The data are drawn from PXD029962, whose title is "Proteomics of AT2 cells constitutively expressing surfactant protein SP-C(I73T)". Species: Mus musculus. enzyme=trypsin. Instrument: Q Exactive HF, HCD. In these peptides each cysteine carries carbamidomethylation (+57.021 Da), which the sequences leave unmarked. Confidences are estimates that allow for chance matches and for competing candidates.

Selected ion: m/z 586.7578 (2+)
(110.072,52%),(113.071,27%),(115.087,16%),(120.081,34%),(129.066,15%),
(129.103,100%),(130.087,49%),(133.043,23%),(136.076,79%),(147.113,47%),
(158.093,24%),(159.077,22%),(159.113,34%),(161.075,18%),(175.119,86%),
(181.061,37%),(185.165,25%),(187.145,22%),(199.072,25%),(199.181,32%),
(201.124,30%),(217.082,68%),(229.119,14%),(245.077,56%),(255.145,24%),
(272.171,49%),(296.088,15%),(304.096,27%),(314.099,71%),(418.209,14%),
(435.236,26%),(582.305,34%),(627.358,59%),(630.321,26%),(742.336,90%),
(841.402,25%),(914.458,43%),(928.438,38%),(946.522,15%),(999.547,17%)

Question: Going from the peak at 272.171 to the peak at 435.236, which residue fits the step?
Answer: The distance between the peaks is 163.065, which fits the residue mass of tyrosine (Y), 163.063.

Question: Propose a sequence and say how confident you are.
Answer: DESVCFYPR
How sure: 0.99

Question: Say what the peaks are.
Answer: 120.081 = Imm-F; 133.043 = Imm-C(cam); 136.076 = Imm-Y; 158.093 = y1-NH3; 175.119 = y1; 217.082 = a2; 245.077 = b2; 255.145 = y2-NH3; 272.171 = y2; 314.099 = b3-H2O; 418.209 = y3-NH3; 435.236 = y3; 582.305 = y4; 742.336 = y5; 841.402 = y6; 928.438 = y7

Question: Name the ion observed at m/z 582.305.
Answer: m/z 582.305, ion y4, the last 4 residues (FYPR), charge 1+.

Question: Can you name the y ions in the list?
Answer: y1, y2, y3, y4, y5, y6 and y7.